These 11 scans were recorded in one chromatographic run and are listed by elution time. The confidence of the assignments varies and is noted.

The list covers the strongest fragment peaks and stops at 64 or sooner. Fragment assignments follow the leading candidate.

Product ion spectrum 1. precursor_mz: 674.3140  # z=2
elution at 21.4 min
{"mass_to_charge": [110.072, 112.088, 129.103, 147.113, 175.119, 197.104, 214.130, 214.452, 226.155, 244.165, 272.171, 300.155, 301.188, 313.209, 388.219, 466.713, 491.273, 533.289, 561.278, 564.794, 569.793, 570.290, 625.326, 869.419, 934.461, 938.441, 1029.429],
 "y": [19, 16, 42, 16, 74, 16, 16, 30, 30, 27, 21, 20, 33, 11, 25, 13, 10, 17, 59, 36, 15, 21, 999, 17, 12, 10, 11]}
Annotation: 625.33 -> parent-H3PO4++, 129.10 -> y1-H2O, 301.19 -> y3, 226.16 -> y2-H2O, 244.17 -> y2, 388.22 -> y4, 533.29 -> b4, 214.13 -> b2, 147.11 -> y1, 112.09 -> immonium R-NH3, 197.10 -> b2-NH3, 1029.43 -> b8-H2O
Leading candidate: GRYRS[+79.9663]PYSGPK
Chance of being right: 0.85
Close rivals: GRYRSPY[+79.9663]SGPK - 0.05
The site of the modification is ambiguous.
Chemical formula: C56H87N18O19P | Protein match: RNA-binding protein 39 (Rbm39, Q8VH51) | Position in protein: 93-103 | Precursor neutral mass: 1346.613 Da

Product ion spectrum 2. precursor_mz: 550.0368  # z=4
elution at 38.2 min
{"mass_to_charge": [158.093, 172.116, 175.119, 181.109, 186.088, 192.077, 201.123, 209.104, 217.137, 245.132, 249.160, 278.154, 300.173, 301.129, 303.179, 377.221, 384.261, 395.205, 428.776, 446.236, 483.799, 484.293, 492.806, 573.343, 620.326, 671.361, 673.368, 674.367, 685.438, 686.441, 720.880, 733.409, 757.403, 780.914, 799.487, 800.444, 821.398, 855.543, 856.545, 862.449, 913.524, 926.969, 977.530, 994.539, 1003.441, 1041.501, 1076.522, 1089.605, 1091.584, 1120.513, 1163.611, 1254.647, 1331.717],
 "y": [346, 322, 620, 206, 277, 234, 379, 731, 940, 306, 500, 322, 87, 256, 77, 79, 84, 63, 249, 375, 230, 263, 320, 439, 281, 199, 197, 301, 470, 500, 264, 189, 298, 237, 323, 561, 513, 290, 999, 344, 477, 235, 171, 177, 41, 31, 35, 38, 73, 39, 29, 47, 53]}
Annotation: 217.14 -> a2, 862.45 -> y14++, 245.13 -> b2, 620.33 -> y5, 780.91 -> y13++, 926.97 -> y15++, 733.41 -> y6, 1331.72 -> y11, 1089.61 -> y9
Leading candidate: MLVEYTQNQKEVLSEKEK as its M+1 isotope
Chance of being right: 0.90
Chemical formula: C95H158N24O33S | Protein match: Regulation of nuclear pre-mRNA domain-containing protein 1B (Rprd1b, Q9CSU0) | Position in protein: 257-274 | Precursor neutral mass: 2196.118 Da (M+1 peak)

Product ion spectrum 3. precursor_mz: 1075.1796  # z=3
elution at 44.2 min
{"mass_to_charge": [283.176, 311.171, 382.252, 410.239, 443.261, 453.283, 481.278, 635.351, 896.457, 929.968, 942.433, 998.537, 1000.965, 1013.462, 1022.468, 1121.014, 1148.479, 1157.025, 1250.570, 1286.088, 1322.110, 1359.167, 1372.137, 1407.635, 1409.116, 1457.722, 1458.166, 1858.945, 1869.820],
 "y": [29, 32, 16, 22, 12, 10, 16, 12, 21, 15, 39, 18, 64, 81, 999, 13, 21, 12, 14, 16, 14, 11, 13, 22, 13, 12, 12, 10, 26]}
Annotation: 1013.46 -> y22++, 311.17 -> b4, 283.18 -> a4, 410.24 -> b5, 998.54 -> y11, 1286.09 -> y29++, 481.28 -> b6, 929.97 -> y21++, 1250.57 -> y28++, 1372.14 -> y31++, 1121.01 -> y25++, 635.35 -> b8-H2O, 1457.72 -> y34-H3PO4++, 443.26 -> y5, 453.28 -> a6
Leading candidate: GGPVVATAASTAGGTS[+79.9663]PVSSSSAASSPSSGRAPGAAK
Chance of being right: 0.75
Close rivals: another sequence or form - 0.25
Precursor neutral mass: 3222.517 Da

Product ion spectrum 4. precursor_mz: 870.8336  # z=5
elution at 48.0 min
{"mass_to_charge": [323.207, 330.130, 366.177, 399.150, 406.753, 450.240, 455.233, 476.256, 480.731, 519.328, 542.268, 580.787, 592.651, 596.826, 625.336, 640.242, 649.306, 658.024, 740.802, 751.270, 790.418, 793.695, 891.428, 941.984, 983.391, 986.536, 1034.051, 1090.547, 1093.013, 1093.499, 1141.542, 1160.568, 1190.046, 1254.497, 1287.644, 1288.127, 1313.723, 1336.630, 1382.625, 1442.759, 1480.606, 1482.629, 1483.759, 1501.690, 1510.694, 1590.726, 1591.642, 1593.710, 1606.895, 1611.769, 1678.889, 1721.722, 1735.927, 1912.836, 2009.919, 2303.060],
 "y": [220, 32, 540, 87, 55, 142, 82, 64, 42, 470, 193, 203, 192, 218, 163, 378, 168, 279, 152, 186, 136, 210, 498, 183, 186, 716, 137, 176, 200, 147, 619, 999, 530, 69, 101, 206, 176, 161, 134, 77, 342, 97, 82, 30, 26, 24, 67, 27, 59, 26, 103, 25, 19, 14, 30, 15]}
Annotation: 1160.57 -> b10, 986.54 -> b18++, 366.18 -> b3, 1190.05 -> y22++, 891.43 -> y25+++, 519.33 -> int(PPKPV), 640.24 -> y6, 1480.61 -> y14, 658.02 -> b18+++, 323.21 -> int(PPK), 793.70 -> y22+++, 580.79 -> b10++, 542.27 -> b5-H2O, 592.65 -> b16+++, 983.39 -> y9, 751.27 -> y7-NH3, 1336.63 -> y25++, 740.80 -> y14++, 790.42 -> b14++, 1382.63 -> y14-H3PO4, 1678.89 -> b15, 1287.64 -> y25-H3PO4++, 399.15 -> int(PEGD), 455.23 -> y5-H3PO4, 1254.50 -> y12, 1591.64 -> y15-NH3, 480.73 -> b8++, 1510.69 -> y15-H3PO4, 1721.72 -> y16
Leading candidate: VHEPPREDTVPPKPVPPVPPPTQHLQPEGDVSQQSGGS[+79.9663]PR
Chance of being right: 0.85
Close rivals: another sequence or form - 0.15
Chemical formula: C187H294N55O63P | Protein match: Nuclear receptor corepressor 2 (Ncor2, Q9WU42) | Position in protein: 979-1018 | Precursor neutral mass: 4349.132 Da

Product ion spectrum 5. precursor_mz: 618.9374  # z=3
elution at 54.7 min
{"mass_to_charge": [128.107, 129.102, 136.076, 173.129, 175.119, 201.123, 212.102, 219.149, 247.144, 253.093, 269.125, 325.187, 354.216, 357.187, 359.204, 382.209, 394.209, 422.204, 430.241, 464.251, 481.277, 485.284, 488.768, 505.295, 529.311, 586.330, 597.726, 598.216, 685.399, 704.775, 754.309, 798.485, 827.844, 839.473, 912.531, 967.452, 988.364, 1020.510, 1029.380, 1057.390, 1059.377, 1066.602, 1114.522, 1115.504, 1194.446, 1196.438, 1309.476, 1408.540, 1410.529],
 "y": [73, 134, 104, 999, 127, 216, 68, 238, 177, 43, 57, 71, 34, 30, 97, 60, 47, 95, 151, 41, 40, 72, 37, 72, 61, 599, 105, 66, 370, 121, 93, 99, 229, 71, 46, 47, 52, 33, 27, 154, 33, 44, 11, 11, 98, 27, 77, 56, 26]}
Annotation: 173.13 -> a2, 219.15 -> int(VF-CO), 827.84 -> y14++, 201.12 -> b2, 247.14 -> int(VF), 1057.39 -> y9, 175.12 -> y1, 704.78 -> y12++, 597.73 -> y10++, 136.08 -> immonium Y, 1194.45 -> y10, 754.31 -> y13++, 1309.48 -> y11, 1408.54 -> y12, 253.09 -> int(DH)
Leading candidate: TVFVVDHCPYM[+15.9949]AE[-18.0106]SCR
Chance of being right: 0.20
Close rivals: TVFVVDHCPYM[+15.9949]AES[-18.0106]CR - 0.15; another sequence or form - 0.65
The site of the modification is ambiguous.
Precursor neutral mass: 1853.790 Da

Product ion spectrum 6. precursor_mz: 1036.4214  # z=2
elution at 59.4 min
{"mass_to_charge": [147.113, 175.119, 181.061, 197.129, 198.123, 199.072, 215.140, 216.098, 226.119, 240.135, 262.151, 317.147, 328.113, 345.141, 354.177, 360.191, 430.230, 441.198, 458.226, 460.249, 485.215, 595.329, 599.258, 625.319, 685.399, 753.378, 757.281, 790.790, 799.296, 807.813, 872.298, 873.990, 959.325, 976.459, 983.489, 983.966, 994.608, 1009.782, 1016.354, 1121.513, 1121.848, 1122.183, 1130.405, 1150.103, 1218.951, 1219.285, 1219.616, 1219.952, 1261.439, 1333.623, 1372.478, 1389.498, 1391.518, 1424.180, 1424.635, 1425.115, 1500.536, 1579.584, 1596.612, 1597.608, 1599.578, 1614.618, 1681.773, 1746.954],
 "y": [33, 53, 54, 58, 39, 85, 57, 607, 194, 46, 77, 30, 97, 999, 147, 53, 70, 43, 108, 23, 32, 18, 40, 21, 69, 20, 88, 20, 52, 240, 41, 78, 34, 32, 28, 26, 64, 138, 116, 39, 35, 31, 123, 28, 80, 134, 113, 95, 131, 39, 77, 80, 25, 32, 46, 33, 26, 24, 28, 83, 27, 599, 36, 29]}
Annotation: 345.14 -> b3, 216.10 -> b2, 1614.62 -> y15, 807.81 -> y15++, 226.12 -> int(PQ), 354.18 -> int(PQQ), 1261.44 -> y12, 1130.41 -> y11, 1016.35 -> y10, 458.23 -> b4, 328.11 -> b3-NH3, 199.07 -> b2-NH3, 1597.61 -> y15-NH3, 1389.50 -> y13, 1372.48 -> y13-NH3, 430.23 -> a4, 799.30 -> y15-NH3++, 441.20 -> b4-NH3, 872.30 -> y8, 599.26 -> int(PQQMN), 198.12 -> int(PQ-CO), 147.11 -> y1, 485.22 -> int(PQQM), 317.15 -> a3, 1596.61 -> y15-H2O, 1500.54 -> y14-NH3
Leading candidate: SQEIPQQMNGSD[-18.0106]CGM[+15.9949]FACK
Chance of being right: 0.35
Close rivals: SQEIPQQMNGS[-18.0106]DCGM[+15.9949]FACK - 0.05; another sequence or form - 0.60
The site of the modification is ambiguous.
Precursor neutral mass: 2070.828 Da

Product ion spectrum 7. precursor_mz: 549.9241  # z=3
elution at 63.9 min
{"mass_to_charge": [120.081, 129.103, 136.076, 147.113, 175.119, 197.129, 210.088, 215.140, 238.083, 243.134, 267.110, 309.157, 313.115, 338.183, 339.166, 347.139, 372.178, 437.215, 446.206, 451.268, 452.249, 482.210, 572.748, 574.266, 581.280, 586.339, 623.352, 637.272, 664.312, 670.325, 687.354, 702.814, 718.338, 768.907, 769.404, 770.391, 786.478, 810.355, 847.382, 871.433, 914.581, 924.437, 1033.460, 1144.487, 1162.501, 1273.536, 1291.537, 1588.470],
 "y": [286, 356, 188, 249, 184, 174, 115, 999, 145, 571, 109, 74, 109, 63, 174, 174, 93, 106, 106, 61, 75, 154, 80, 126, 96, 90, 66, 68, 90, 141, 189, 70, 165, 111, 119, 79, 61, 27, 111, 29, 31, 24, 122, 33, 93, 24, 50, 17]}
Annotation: 215.14 -> a2, 243.13 -> b2, 129.10 -> y1-H2O, 147.11 -> y1, 718.34 -> y6, 482.21 -> y4, 1033.46 -> y8, 847.38 -> y7, 267.11 -> int(EH), 581.28 -> y5, 1162.50 -> y9, 372.18 -> int(ELE), 572.75 -> y9-H2O++, 702.81 -> y11++, 637.27 -> y10-H2O++, 338.18 -> int(HVT), 1291.54 -> y10, 1144.49 -> y9-H2O, 1273.54 -> y10-H2O
Leading candidate: IELEEWEHVTCMK as its M+1 isotope
Chance of being right: 0.99
Chemical formula: C72H111N17O23S2 | Protein match: Cleavage and polyadenylation specificity factor subunit 1 (Cpsf1, Q9EPU4) | Position in protein: 1090-1102 | Precursor neutral mass: 1646.750 Da (M+1 peak)

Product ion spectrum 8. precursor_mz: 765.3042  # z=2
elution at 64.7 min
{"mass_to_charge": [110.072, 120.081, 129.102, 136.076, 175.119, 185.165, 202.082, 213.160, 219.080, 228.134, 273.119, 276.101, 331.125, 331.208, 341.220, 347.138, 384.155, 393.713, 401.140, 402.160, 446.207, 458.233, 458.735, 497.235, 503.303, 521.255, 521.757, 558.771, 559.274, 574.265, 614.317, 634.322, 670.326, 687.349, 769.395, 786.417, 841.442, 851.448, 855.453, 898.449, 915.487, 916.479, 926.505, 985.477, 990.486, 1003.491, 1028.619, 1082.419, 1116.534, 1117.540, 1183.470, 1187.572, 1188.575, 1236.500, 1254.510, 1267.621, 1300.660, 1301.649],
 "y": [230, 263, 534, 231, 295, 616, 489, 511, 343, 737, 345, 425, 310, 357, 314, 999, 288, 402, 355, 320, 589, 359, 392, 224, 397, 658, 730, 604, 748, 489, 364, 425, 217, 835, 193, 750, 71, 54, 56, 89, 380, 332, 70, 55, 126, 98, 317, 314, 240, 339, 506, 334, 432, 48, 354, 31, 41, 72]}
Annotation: 347.14 -> b4, 1183.47 -> y11, 276.10 -> b3, 331.21 -> y3, 1254.51 -> y12, 1082.42 -> y10, 175.12 -> y1, 1236.50 -> y12-H2O
Leading candidate: SGMATCE[-18.0106]MCGM[+15.9949]VGVR
Chance of being right: 0.25
Close rivals: SGMATCE[-18.0106]M[+15.9949]CGMVGVR - 0.10; another sequence or form - 0.65
The site of the modification is ambiguous.
Precursor neutral mass: 1528.594 Da

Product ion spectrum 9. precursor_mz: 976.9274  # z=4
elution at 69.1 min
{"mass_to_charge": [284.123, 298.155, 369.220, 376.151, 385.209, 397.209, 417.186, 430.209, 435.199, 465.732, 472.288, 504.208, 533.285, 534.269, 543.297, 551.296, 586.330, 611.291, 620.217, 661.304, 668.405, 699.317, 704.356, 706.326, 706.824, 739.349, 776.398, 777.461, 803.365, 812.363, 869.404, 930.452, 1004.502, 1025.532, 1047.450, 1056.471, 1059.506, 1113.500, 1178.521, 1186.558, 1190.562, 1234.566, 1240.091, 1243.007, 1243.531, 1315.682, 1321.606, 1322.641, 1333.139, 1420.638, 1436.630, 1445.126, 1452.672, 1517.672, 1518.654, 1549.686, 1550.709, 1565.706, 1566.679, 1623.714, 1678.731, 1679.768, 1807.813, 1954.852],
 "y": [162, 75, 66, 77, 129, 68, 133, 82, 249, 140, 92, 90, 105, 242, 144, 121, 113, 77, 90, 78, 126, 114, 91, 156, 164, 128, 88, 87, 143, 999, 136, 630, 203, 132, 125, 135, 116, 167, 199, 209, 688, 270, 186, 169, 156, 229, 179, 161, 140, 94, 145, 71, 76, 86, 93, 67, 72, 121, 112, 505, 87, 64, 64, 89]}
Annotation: 812.36 -> y12++, 1623.71 -> y12, 1234.57 -> b10, 1004.50 -> y7, 1113.50 -> y17++, 543.30 -> b4, 803.37 -> y12-H2O++, 739.35 -> y5, 1047.45 -> y16-NH3++, 699.32 -> y10++, 1420.64 -> b11, 504.21 -> int(PYDQ), 620.22 -> int(PEYDD), 1678.73 -> b13, 430.21 -> b3, 661.30 -> y15+++, 376.15 -> int(PYD), 611.29 -> y4, 298.16 -> b2-NH3, 1549.69 -> b12
Leading candidate: WKDLPYDQSTWEEDEMNIPEYDDHKQSYWR as its M+1 isotope
Chance of being right: 0.80
Close rivals: WKDLPYDQSTWEEDEMN[+0.9840]IPEYDDHKQSYWR - 0.10
A deamidated peptide is hard to tell from a heavier isotope of the unmodified one.
Protein match: Chromodomain helicase DNA binding protein 3 (Chd3, B1AR17) | Position in protein: 705-734 | Precursor neutral mass: 3903.680 Da (M+1 peak)

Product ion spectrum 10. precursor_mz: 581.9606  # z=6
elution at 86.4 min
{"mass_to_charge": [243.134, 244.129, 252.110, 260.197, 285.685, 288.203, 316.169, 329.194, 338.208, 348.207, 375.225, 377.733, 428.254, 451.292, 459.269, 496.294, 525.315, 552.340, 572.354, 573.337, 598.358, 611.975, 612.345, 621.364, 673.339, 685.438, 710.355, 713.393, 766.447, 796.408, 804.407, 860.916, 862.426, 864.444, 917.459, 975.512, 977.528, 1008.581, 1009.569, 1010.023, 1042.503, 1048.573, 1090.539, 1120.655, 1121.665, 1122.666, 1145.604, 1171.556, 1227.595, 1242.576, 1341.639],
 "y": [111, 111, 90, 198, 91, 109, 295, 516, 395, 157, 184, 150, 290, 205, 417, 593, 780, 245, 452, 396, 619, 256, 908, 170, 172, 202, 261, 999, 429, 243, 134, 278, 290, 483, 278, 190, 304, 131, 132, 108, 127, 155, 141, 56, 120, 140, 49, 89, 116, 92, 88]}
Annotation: 316.17 -> b3, 862.43 -> y7, 860.92 -> y14++, 917.46 -> y15++, 611.98 -> y15+++, 975.51 -> y8, 1090.54 -> y9, 1042.50 -> b10, 1227.60 -> y10, 244.13 -> int(GSV), 288.20 -> y2, 1242.58 -> b12, 1171.56 -> b11
Leading candidate: MALIQMGSVE[-18.0106]EAVQALIELHNHDLGENHHLR
Chance of being right: 0.15
Close rivals: MALIQMGS[-18.0106]VEEAVQALIELHNHDLGENHHLR - 0.15; MALIQMGSVEE[-18.0106]AVQALIELHNHDLGENHHLR - 0.05; another sequence or form - 0.65
The site of the modification is ambiguous.
Precursor neutral mass: 3485.720 Da

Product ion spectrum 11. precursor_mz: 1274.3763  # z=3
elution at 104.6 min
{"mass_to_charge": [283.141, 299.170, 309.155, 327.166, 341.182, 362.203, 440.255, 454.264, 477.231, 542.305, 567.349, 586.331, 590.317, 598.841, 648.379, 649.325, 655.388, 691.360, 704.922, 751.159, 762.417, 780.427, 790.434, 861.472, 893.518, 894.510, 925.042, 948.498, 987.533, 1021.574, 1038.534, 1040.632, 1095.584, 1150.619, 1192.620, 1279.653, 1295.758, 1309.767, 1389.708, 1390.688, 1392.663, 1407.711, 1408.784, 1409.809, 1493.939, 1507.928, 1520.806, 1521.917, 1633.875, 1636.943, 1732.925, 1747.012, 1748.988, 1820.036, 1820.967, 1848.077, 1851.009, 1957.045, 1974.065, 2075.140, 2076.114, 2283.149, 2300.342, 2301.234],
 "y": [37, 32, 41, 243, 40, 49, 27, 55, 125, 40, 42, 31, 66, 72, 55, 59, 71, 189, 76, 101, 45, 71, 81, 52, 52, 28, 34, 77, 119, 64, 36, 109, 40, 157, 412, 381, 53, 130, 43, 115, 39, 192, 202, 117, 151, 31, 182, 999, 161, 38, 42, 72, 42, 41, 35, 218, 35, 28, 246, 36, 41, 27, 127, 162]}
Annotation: 1521.92 -> b14, 1192.62 -> y11, 1279.65 -> y12, 1974.07 -> y19, 327.17 -> int(PQT), 1848.08 -> b17, 1407.71 -> y13, 691.36 -> y6, 1520.81 -> y14, 1633.88 -> y15, 1150.62 -> y22++, 477.23 -> y4, 987.53 -> y19++, 1390.69 -> y13-NH3, 1040.63 -> b9, 790.43 -> y7, 948.50 -> y9, 704.92 -> b13++, 1747.01 -> b16, 590.32 -> y5, 454.26 -> int(PGSVL), 648.38 -> b12++, 1295.76 -> b12, 861.47 -> y8, 362.20 -> y3, 1389.71 -> y13-H2O, 1732.93 -> y16, 567.35 -> int(PGSVLL), 309.16 -> int(PQT-H2O), 1095.58 -> y10, 341.18 -> int(PGSV), 2075.14 -> y20, 1957.05 -> y19-NH3, 440.26 -> int(LPQT), 2283.15 -> y22-NH3
Leading candidate: VLPNFVSR[+14.0157]LPSALLPQTPGSVLLQSPFSAVTLDQSK
Chance of being right: 0.75
Close rivals: another sequence or form - 0.25
Precursor neutral mass: 3820.107 Da

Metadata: Derived from Mus musculus. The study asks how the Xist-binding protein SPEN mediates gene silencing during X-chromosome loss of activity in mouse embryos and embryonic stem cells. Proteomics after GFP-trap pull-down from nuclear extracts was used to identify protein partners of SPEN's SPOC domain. Experimental condition: material: nuclear extract; extract: GFP-trap immunoprecipitate. Peptides were generated by digestion with trypsin. The instrument was Q Exactive HF-X, and the fragmentation method was HCD.